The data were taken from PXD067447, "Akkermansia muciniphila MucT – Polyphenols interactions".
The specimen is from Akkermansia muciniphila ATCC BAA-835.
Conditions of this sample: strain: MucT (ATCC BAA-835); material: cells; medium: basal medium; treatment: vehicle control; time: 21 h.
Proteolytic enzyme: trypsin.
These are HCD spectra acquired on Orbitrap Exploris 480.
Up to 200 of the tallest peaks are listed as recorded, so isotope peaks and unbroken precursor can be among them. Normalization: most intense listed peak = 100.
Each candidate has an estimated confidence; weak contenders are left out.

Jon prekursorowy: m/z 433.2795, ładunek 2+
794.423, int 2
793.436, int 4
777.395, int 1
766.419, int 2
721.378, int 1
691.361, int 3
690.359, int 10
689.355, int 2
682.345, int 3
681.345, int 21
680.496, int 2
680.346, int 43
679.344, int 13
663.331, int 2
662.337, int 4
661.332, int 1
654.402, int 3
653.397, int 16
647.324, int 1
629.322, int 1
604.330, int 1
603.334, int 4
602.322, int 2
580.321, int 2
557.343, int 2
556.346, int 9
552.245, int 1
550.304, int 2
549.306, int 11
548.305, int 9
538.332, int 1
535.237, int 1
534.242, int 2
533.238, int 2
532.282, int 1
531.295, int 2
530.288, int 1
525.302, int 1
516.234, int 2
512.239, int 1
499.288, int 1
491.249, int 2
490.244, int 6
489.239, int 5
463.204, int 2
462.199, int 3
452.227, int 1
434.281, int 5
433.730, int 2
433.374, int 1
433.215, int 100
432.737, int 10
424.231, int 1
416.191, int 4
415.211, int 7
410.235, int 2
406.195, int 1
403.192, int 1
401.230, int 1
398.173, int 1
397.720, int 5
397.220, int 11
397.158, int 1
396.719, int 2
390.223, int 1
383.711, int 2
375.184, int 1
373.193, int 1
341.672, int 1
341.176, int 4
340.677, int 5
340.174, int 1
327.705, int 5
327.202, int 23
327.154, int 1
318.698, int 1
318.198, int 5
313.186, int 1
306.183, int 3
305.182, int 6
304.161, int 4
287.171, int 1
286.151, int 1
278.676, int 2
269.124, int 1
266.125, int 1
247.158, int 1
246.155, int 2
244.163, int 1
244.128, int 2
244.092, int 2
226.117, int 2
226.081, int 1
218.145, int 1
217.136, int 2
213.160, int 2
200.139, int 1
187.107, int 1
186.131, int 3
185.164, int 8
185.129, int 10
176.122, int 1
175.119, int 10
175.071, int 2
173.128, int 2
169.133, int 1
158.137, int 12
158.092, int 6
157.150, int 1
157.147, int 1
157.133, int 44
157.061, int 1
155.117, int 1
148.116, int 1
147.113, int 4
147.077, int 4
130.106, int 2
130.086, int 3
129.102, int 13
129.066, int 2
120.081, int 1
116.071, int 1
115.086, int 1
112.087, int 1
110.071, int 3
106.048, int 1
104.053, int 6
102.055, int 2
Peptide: VLPPSKPK
Match confidence: fairly high, 85%
Runners-up: none
Modifications: none | Formula: C41H72N10O10 | Mass error: +1.3 ppm | Bonds covered: 4 of 7 | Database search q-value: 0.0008 | Source protein: Thioredoxin domain (Amuc_1967, B2UNR4) | Protein positions: 50-57 | Precursor neutral mass: 864.544 Da
Annotation:
129.102,y1-H2O
130.086,y1-NH3
130.106,y1-H2O 13C
147.113,y1
148.116,y1 13C
185.164,a2
213.160,b2
244.163,y2
278.676,y5^2+
318.198,y6-H2O^2+
318.698,y6-H2O^2+ 13C
327.202,y6^2+
327.705,y6^2+ 13C
538.332,y5-H2O
556.346,y5
653.397,y6
654.402,y6 13C